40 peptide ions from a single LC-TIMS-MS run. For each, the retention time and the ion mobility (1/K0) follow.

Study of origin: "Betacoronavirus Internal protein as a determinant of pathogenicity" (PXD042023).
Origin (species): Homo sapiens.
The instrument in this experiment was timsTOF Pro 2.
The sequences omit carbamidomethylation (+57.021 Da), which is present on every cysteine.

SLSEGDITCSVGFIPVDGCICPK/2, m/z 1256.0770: 46.8 min, 1/K0 1.290
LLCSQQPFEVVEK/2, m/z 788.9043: 36.5 min, 1/K0 1.059
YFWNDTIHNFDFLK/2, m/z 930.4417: 49.7 min, 1/K0 1.187
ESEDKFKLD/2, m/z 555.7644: 19.0 min, 1/K0 0.845
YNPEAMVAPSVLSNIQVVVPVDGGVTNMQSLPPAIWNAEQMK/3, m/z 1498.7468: 56.3 min, 1/K0 1.279
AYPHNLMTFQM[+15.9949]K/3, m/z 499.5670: 27.1 min, 1/K0 0.775
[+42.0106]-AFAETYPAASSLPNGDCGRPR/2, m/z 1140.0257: 38.5 min, 1/K0 1.286
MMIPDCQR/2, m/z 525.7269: 22.2 min, 1/K0 0.846
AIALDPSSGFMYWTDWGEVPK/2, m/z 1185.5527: 54.0 min, 1/K0 1.274
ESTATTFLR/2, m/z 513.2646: 24.7 min, 1/K0 0.861
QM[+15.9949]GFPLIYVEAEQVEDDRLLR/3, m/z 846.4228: 49.5 min, 1/K0 1.095
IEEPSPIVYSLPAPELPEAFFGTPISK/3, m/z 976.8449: 55.7 min, 1/K0 1.063
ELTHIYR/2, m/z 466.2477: 15.0 min, 1/K0 0.822
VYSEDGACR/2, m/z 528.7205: 10.0 min, 1/K0 0.820
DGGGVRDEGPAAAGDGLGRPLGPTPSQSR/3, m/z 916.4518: 27.3 min, 1/K0 1.053
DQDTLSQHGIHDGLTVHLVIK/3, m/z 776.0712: 36.1 min, 1/K0 1.030
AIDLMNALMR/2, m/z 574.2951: 45.7 min, 1/K0 0.882
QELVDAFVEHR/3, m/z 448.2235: 32.6 min, 1/K0 0.769
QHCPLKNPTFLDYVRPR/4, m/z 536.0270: 31.2 min, 1/K0 0.852
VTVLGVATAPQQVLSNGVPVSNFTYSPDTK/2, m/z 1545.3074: 49.7 min, 1/K0 1.464
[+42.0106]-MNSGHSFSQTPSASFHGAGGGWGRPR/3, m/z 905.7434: 30.0 min, 1/K0 1.103
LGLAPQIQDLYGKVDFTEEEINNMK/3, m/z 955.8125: 50.0 min, 1/K0 1.040
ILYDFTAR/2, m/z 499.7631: 33.9 min, 1/K0 0.833
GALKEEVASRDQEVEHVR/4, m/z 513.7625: 18.0 min, 1/K0 0.805
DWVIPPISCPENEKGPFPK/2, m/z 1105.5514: 43.7 min, 1/K0 1.245
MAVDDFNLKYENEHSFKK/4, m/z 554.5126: 28.3 min, 1/K0 0.847
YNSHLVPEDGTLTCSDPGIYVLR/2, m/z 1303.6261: 42.0 min, 1/K0 1.322
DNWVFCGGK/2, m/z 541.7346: 32.3 min, 1/K0 0.845
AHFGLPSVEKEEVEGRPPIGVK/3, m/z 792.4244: 33.0 min, 1/K0 1.019
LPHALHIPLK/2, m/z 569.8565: 26.7 min, 1/K0 0.921
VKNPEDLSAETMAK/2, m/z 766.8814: 21.9 min, 1/K0 0.991
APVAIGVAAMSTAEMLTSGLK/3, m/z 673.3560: 54.2 min, 1/K0 0.939
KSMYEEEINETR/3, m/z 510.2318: 19.5 min, 1/K0 0.816
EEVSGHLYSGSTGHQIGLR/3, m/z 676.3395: 24.3 min, 1/K0 0.963
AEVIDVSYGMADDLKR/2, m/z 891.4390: 37.2 min, 1/K0 1.182
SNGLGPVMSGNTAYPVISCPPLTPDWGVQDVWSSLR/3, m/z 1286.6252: 55.3 min, 1/K0 1.178
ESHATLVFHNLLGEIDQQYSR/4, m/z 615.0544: 44.4 min, 1/K0 0.888
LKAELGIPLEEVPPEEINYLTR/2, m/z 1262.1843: 48.3 min, 1/K0 1.348
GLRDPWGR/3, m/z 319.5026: 20.7 min, 1/K0 0.683
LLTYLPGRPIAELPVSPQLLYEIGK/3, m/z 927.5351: 52.8 min, 1/K0 1.054